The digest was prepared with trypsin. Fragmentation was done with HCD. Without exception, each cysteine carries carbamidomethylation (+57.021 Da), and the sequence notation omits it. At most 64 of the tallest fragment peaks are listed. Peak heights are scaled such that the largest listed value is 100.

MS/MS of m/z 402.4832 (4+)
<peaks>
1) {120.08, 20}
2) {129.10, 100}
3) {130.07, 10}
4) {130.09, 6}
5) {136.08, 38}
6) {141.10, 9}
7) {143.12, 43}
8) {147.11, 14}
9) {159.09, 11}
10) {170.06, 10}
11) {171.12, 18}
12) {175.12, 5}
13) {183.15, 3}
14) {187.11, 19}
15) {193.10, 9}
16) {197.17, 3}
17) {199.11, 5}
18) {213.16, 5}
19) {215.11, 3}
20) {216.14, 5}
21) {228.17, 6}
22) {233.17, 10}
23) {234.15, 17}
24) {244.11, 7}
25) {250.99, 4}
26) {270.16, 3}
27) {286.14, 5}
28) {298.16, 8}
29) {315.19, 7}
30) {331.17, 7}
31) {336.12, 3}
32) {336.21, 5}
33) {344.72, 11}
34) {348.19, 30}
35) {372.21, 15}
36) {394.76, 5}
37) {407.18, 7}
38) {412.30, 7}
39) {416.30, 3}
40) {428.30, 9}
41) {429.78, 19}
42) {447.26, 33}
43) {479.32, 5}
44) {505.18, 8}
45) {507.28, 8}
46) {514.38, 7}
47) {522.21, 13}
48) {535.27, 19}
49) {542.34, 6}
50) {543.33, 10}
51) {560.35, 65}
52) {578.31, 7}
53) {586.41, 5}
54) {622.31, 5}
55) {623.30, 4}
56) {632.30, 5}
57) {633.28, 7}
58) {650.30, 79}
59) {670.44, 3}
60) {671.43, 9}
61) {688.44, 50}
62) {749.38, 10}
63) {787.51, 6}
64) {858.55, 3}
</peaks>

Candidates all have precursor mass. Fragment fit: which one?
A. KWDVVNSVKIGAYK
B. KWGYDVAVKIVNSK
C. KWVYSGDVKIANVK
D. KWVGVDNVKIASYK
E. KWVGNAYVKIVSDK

Option B. The b and y ion matches total 2 for A, 15 for B, 3 for C, 3 for D and 2 for E.

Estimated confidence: near certain
Ion assignments: 129.10: y1-H2O, 130.09: y1-NH3, 136.08: imm Y, 143.12: internal-VA-CO, 147.11: y1, 159.09: imm W, 171.12: internal-VA, 187.11: internal-DV-CO, 213.16: internal-IV, 215.11: internal-DV, 216.14: y2-H2O, 228.17: internal-VK, 234.15: y2, 244.11: internal-WG, 286.14: internal-DVA, 298.16: b2-NH3, 315.19: b2, 331.17: y3-NH3, 336.12: internal-GYD, 336.21: y6-NH3²⁺, 344.72: y6²⁺, 348.19: y3, 372.21: b3, 407.18: internal-WGY, 412.30: internal-AVKI, 429.78: y8²⁺, 447.26: y4, 479.32: y9²⁺, 507.28: a4, 522.21: internal-WGYD, 535.27: b4, 542.34: y5-H2O, 543.33: y5-NH3, 560.35: y5, 622.31: a5, 650.30: b5, 670.44: y6-H2O, 688.44: y6, 749.38: b6, 787.51: y7, 858.55: y8